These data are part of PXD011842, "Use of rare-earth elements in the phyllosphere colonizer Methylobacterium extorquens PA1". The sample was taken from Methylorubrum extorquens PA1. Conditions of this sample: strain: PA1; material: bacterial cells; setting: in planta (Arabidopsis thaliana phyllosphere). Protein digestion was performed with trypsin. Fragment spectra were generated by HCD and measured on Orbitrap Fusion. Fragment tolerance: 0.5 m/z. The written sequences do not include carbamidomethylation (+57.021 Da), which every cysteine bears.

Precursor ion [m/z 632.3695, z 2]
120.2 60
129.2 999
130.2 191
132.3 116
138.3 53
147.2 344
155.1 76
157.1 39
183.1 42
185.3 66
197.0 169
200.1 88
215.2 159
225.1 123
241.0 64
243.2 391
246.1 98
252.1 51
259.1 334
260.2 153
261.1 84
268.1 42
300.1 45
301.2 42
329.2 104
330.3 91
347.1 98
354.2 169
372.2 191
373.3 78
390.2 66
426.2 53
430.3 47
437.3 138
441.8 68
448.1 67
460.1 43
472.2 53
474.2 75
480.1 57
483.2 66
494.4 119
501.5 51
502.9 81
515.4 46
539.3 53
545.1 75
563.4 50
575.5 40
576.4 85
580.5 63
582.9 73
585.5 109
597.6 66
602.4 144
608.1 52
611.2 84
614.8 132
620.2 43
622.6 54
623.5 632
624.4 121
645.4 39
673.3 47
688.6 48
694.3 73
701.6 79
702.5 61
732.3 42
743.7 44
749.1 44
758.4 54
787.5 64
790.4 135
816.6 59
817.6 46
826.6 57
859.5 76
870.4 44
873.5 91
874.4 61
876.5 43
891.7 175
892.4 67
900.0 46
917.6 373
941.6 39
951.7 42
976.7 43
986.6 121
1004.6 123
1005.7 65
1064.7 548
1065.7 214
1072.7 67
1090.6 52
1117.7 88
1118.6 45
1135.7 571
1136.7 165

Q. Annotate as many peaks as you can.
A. y1 = 147.2, y5 = 602.4, y6 = 701.6, y7 = 816.6, y8 = 917.6, y9 = 1064.7, y10 = 1135.7, b2 = 200.1, b3 = 347.1, b5 = 563.4, b7 = 790.4, b8 = 891.7, b9 = 1004.6, b9++ = 502.9, b10 = 1117.7, y1-H2O = 129.2, y2-NH3 = 243.2, y5-NH3 = 585.5, b2-NH3 = 183.1, b3-H2O = 329.2, b4-H2O = 430.3, b6-NH3 = 645.4, b8-H2O = 873.5, b9-H2O = 986.6, prec-H2O++ = 623.5, imm. F = 120.2, b9 isotope = 1005.7, y9 isotope = 1065.7, y10 isotope = 1136.7

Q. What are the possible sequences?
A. KAFTDVQTLIK
Estimated confidence: 0.99

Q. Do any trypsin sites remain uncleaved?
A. Cleavage was missed after K1, for a total of 1.

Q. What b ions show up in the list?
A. b2, b3, b5, b7, b8, b9 and b10.

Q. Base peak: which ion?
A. m/z 129.2, ion y1-H2O, the last residue (K), charge 1+ after loss of water.

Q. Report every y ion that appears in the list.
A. y1, y5, y6, y7, y8, y9 and y10.